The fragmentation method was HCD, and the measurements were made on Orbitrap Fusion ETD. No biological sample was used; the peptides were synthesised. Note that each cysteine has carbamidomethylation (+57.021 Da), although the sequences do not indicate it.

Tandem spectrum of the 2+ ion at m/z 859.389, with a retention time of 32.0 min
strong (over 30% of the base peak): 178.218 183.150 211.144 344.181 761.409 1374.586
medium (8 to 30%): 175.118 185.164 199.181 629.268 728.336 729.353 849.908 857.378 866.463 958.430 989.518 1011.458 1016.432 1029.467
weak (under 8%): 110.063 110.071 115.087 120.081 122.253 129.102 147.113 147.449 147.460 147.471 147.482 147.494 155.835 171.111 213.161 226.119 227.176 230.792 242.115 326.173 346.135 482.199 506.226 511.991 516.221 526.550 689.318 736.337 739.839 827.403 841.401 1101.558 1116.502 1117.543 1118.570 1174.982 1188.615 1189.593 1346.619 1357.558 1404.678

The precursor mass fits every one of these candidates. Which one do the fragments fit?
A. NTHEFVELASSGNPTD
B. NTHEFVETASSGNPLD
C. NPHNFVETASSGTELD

NTHEFVETASSGNPLD, choice B.

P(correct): 99%
Identified fragments:
- 344.18: y(3)
- 689.32: y(7)
- 482.20: b(4)
- 629.27: b(5)
- 728.34: b(6)
- 857.38: b(7)
- 958.43: b(8)
- 1029.47: b(9)
- 1116.50: b(10)
- 1374.59: b(13)
- 736.34: b(14)++
- 326.17: y(3)-H2O
- 1011.46: b(9)-H2O
- 506.23: b(9)-H2O++
- 1357.56: b(13)-NH3
- 183.15: int. PL-CO
- 211.14: int. PL
- 346.14: int. SSGN
- 110.07: imm H
- 120.08: imm F